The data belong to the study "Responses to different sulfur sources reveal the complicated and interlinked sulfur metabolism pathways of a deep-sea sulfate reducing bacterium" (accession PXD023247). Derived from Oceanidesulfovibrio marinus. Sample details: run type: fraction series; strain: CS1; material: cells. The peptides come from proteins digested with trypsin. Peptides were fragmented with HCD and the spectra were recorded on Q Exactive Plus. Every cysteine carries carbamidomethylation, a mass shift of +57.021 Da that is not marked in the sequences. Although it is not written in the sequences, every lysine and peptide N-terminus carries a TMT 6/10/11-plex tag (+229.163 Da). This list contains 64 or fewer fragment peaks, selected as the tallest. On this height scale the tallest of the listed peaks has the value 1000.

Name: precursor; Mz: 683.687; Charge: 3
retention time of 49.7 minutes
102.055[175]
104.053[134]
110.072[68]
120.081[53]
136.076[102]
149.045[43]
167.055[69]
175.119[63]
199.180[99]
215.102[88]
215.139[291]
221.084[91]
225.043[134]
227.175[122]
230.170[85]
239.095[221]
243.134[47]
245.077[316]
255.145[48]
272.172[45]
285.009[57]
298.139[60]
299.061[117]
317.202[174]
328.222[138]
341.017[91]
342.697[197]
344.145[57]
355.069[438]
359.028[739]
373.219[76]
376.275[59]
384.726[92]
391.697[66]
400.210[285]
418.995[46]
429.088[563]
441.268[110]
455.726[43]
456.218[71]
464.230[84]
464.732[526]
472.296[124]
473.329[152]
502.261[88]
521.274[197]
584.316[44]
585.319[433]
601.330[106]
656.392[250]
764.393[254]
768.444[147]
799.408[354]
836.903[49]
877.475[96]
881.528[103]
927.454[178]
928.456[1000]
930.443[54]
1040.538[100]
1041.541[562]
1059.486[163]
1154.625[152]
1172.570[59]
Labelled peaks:
175.12: y1
272.17: y2
373.22: y3
502.26: y4
601.33: y5
764.39: y6
877.48: y7
472.30: b2
799.41: b5
930.44: b6
1059.49: b7
1172.57: b8
255.15: y2-NH3
102.06: immonium E
104.05: immonium M
136.08: immonium Y
230.17: cleaved tag
Top hit: Q(deam)IPDDMELIYVETPR
P(correct): 0.98
Bond coverage: 11 of 14 | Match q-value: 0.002 | Stretches of unproven order: Q1-I2, P3-D5